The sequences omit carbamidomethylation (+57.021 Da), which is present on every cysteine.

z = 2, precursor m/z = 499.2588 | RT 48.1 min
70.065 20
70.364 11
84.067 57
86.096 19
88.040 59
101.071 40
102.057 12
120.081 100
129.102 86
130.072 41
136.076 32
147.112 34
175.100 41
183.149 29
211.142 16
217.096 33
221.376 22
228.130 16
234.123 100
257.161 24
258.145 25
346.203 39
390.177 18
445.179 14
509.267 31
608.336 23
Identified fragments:
mz,ion
147.112,y1+ +K
346.203,y3+ +AQ
509.267,y4+ +Y
608.336,y5+ +V
390.177,b3+ +NFQ
129.102,y1-H2O+
257.161,y2-H2O+
258.145,y2-NH3+
234.123,a2+
101.071,immonium Q
120.081,immonium F
136.076,immonium Y
Top candidate: NFQVYAQK
Estimated confidence: 0.98
Theoretical neutral mass: 996.5029 Da
Error: +0.2 ppm
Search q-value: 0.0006
Protein match: ATP synthase gamma chain (atpG, Q04HT8)
Protein positions: 42-49
Organism: Streptococcus pneumoniae
Order not fixed by the main ion series: N1-Q3, A6-Q7

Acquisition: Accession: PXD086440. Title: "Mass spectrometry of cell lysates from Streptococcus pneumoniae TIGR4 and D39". Organisms in this study: Streptococcus pneumoniae TIGR4 and Streptococcus pneumoniae D39. The proteins had been digested by trypsin. Measured on Q Exactive HF.